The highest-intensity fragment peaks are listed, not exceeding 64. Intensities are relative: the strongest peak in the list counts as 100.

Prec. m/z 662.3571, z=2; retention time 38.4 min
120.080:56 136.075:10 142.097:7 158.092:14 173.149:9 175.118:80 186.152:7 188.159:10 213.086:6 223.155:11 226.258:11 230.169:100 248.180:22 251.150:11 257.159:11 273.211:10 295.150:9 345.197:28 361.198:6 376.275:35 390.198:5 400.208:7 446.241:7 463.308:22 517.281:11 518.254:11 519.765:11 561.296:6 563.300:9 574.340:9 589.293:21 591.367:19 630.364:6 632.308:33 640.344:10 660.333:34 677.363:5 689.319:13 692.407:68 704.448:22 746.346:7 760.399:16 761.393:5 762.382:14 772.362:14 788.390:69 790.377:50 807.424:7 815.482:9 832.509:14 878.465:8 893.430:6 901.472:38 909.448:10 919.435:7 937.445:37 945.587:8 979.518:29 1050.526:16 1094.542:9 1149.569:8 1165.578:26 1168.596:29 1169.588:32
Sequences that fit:
  (tmt)-DTADGTFLVR, 0.99
Mass error: -2.8 ppm
Intensity explained: 49%
Backbone bonds with an ion: 9 of 9
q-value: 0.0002
Source protein: Phosphatidylinositol 3-kinase regulatory subunit alpha (PIK3R1, P27986)
Position in protein: 349-358
Taxon: Homo sapiens
Order not shown by the fragments: none
What each peak is:
120.080 56 Imm-F
136.075 10 unknown
142.097 7 unknown
158.092 14 y1-NH3
173.149 9 unknown
175.118 80 y1
186.152 7 unknown
188.159 10 unknown
213.086 6 unknown
223.155 11 unknown
226.258 11 unknown
230.169 100 tag ion
248.180 22 unknown
251.150 11 unknown
257.159 11 y2-NH3
273.211 10 unknown
295.150 9 unknown
345.197 28 b1
361.198 6 unknown
376.275 35 unknown
390.198 5 unknown
400.208 7 unknown
446.241 7 b2
463.308 22 unknown
517.281 11 b3
518.254 11 unknown
519.765 11 unknown
561.296 6 unknown
563.300 9 unknown
574.340 9 unknown
589.293 21 unknown
591.367 19 unknown
630.364 6 unknown
632.308 33 b4
640.344 10 unknown
660.333 34 unknown
677.363 5 unknown
689.319 13 b5
692.407 68 y6
704.448 22 unknown
746.346 7 unknown
760.399 16 unknown
761.393 5 unknown
762.382 14 a6
772.362 14 b6-H2O
788.390 69 unknown
790.377 50 b6
807.424 7 y7
815.482 9 unknown
832.509 14 unknown
878.465 8 y8
893.430 6 unknown
901.472 38 unknown
909.448 10 a7
919.435 7 b7-H2O
937.445 37 b7
945.587 8 unknown
979.518 29 y9
1050.526 16 b8
1094.542 9 unknown
1149.569 8 unknown
1165.578 26 unknown
1168.596 29 unknown
1169.588 32 unknown

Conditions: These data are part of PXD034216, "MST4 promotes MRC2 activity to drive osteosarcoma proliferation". Sample origin: Homo sapiens. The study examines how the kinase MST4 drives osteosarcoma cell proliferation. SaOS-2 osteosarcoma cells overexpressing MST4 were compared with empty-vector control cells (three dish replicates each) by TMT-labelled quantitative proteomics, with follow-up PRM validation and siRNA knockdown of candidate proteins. The sample: strain: SaOS-2; material: osteosarcoma cells; tmt mix: MST4 overexpression and empty vector control, three replicates each. Digestion was done with trypsin. Peptides were fragmented with HCD and the spectra were recorded on Orbitrap Fusion.